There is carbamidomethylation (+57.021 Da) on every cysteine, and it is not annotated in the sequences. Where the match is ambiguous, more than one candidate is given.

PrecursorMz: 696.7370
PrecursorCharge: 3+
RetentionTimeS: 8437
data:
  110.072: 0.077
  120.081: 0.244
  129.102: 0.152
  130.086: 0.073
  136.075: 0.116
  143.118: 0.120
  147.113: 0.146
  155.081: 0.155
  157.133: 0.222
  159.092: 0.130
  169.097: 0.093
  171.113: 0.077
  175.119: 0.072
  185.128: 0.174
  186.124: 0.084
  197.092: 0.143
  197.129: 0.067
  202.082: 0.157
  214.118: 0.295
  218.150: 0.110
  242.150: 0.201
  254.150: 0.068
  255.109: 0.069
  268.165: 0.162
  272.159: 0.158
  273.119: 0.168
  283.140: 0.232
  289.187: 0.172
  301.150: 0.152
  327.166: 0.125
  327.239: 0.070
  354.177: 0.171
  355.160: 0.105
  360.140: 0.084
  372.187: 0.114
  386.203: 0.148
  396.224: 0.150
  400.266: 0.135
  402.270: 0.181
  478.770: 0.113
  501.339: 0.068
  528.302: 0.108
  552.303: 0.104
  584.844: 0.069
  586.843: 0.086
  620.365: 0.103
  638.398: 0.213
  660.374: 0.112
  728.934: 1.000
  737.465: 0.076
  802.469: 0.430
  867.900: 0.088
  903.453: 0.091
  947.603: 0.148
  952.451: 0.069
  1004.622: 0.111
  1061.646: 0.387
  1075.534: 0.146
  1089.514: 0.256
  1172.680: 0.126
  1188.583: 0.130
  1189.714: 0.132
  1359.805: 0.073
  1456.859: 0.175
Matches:
  VNSAIFPGLQGGPLVHVIAAK | confident
Elemental formula: C97H158N26O25
Calculated monoisotopic mass: 2087.1891 Da
Share of listed intensity explained: 75%
Backbone bonds with an ion: 16 of 20
Measured neutral mass: 2087.189 Da
Order taken from the database: V1-N2, G8-Q10, P13-L14
Ions assigned: imm(H) (110.072); imm(F) (120.081); y1-H2O+ (129.102); y1-NH3+ (130.086); internal-GL-CO (143.118); y1+ (147.113); internal-PG (155.081); internal-AI-CO (157.133); internal-GL (171.113); internal-AI (185.128); a2+ (186.124); b2-NH3+ (197.092); internal-NS (202.082); b2+ (214.118); y2+ (218.150); internal-LQ (242.150); internal-NSA-H2O (255.109); internal-PGL (268.165); y3-NH3+ (272.159); internal-NSA (273.119); b3-H2O+ (283.140); y3+ (289.187); b3+ (301.150); b4-H2O+ (354.177); b4-NH3+ (355.160); b4+ (372.187); internal-NSAI (386.203); internal-PGLQ (396.224); y4+ (402.270); y5+ (501.339); y12-NH3++ (586.843); y6+ (638.398); y15++ (728.934); y7+ (737.465); y16++ (802.469); y9+ (947.603); y10+ (1004.622); y11+ (1061.646); y12-NH3+ (1172.680); y14+ (1359.805); y15+ (1456.859)

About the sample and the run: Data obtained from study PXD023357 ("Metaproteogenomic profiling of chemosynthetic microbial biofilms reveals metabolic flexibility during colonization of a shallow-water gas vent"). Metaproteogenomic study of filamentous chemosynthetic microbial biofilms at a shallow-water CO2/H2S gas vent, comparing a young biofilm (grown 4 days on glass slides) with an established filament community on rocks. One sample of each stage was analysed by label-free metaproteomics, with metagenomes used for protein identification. Digestion was done with trypsin.